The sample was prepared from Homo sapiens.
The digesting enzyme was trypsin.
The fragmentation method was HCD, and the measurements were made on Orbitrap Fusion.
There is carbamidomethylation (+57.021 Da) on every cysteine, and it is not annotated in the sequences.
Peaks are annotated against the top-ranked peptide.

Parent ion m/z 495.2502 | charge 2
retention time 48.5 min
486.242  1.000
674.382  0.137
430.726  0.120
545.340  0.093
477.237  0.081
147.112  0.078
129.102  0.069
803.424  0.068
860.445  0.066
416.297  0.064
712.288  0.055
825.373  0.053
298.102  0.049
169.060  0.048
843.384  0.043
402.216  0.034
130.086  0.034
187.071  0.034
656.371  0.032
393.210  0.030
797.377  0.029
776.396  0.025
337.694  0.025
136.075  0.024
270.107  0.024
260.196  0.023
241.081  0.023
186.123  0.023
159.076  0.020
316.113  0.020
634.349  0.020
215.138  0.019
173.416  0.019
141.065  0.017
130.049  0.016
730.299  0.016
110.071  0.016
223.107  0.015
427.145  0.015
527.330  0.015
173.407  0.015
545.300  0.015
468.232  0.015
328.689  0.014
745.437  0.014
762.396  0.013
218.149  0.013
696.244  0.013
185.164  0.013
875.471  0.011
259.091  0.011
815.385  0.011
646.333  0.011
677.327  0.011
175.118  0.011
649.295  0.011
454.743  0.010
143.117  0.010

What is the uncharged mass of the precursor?
988.486 Da = 2 × (m/z − 1.00728).

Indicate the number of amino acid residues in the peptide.
Residue count: 8.

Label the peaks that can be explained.
129.102 → y1-H2O
130.086 → y1-NH3
147.112 → y1
159.076 → a2
169.060 → b2-H2O
187.071 → b2
241.081 → int. EE-H2O
259.091 → int. EE
260.196 → y2
298.102 → b3-H2O
316.113 → b3
328.689 → y5-H2O 2+
337.694 → y5 2+
393.210 → y6-H2O 2+
402.216 → y6 2+
416.297 → y3
427.145 → b4-H2O
430.726 → y7 2+
486.242 → precursor-H2O 2+
527.330 → y4-H2O
545.340 → y4
656.371 → y5-H2O
674.382 → y5
712.288 → b6-H2O
730.299 → b6
803.424 → y6
815.385 → a7
825.373 → b7-H2O
843.384 → b7
860.445 → y7

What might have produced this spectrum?
EGEEERLK (almost certain, 99%)